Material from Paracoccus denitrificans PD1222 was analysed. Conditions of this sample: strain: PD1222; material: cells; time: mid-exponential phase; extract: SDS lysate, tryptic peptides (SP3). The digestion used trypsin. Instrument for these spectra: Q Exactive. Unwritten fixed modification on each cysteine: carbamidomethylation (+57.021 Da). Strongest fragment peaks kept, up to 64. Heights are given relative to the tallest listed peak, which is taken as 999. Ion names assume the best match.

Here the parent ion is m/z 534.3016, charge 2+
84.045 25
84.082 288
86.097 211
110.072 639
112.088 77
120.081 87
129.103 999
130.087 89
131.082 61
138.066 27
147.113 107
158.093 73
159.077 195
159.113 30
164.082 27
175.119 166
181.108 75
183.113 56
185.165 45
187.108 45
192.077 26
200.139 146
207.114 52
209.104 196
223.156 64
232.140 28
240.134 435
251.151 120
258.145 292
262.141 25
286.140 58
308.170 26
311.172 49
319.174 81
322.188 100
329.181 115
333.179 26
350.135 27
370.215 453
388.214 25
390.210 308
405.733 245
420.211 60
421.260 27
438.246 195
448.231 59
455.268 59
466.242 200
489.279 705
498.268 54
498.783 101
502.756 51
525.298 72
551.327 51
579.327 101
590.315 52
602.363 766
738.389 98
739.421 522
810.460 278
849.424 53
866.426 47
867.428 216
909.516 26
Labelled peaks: 175.119 = y1; 232.140 = y2; 319.174 = y3; 390.210 = y4; 489.279 = y5; 602.363 = y6; 739.421 = y7; 370.215 = y7++; 810.460 = y8; 405.733 = y8++; 455.268 = y9++; 498.783 = y10++; 159.077 = b2; 258.145 = b3; 329.181 = b4; 466.242 = b5; 579.327 = b6; 158.093 = y1-NH3; 240.134 = b3-H2O; 311.172 = b4-H2O; 448.231 = b5-H2O; 131.082 = a2; 438.246 = a5; 551.327 = a6; 525.298 = precursor-H2O++; 159.113 = internal-SV-CO; 181.108 = internal-AH-CO; 187.108 = internal-SV; 209.104 = internal-AH; 223.156 = internal-HL-CO; 251.151 = internal-HL; 308.170 = internal-VAH; 322.188 = internal-AHL; 421.260 = internal-VAHL; 86.097 = Imm-L/I; 110.072 = Imm-H; 112.088 = Imm-R-NH3
Proposed peptides:
1. ASVAHLVASGR (prob. 99%)
Modifications: none; Chemical formula: C45H78N16O14; Calculated mass: 1066.5883 Da; Error: +0.3 ppm; Share of listed intensity explained: 72%; Backbone bonds with an ion: 10 of 10; Protein match: Citramalate synthase (Pden_4062, A1B9D4); Protein positions: 127-137; Organism: Paracoccus denitrificans; Precursor neutral mass: 1066.589 Da